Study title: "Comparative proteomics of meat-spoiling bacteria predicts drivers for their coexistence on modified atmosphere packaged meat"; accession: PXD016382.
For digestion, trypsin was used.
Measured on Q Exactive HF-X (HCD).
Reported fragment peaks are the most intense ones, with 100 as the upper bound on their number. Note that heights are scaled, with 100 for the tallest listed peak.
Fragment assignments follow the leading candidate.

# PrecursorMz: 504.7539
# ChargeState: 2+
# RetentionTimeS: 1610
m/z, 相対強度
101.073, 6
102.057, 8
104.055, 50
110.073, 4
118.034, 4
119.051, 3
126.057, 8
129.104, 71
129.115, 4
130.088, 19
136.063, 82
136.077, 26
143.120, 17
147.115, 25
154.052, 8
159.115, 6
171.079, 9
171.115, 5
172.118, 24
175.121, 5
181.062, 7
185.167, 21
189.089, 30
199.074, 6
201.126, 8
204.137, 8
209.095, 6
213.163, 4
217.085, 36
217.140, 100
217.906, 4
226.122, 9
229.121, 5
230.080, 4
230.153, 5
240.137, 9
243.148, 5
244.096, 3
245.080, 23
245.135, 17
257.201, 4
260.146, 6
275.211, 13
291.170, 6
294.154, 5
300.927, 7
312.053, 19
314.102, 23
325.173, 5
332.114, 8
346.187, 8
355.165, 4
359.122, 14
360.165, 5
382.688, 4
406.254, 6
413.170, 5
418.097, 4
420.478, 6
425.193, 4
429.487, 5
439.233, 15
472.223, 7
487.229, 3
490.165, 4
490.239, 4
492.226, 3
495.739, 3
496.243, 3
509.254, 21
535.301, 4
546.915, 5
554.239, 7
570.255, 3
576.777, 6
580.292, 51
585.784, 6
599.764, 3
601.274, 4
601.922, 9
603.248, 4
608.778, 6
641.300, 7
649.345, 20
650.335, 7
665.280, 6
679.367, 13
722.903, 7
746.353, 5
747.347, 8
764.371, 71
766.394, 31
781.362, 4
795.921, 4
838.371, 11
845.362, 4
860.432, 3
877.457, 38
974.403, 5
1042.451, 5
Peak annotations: 147.115 y_1 +K | 275.211 y_2 +K | 406.254 y_3 +M | 535.301 y_4 +E | 649.345 y_5 +N | 325.173 y_5²⁺ | 764.371 y_6 +D | 382.688 y_6²⁺ | 877.457 y_7 +L | 439.233 y_7²⁺ | 245.135 b_2 +ML | 360.165 b_3 +D | 603.248 b_5 +NE | 129.104 y_1-H2O | 130.088 y_1-NH3 | 257.201 y_2-H2O | 746.353 y_6-H2O | 747.347 y_6-NH3 | 860.432 y_7-NH3 | 845.362 b_7-NH3 | 217.140 a_2 | 496.243 precursor-NH3²⁺ | 359.122 internal-DNE | 490.165 internal-DNEM | 102.057 Imm-E | 104.055 Imm-M
Top candidate: MLDNEMKK
Certainty: 0.99
Chemical formula: C41H73N11O14S2
Bonds covered: 7 of 7
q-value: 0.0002
Organism: Carnobacterium maltaromaticum
Stretches of unproven order: none
Likely co-fragmented peptide: DESVAYGNR/2 at m/z 505.74, with 175.121 y_1 | 245.080 b_2 | 332.114 b_3 | 346.187 y_3 | 509.254 y_4 | 580.292 y_5 | 766.394 y_7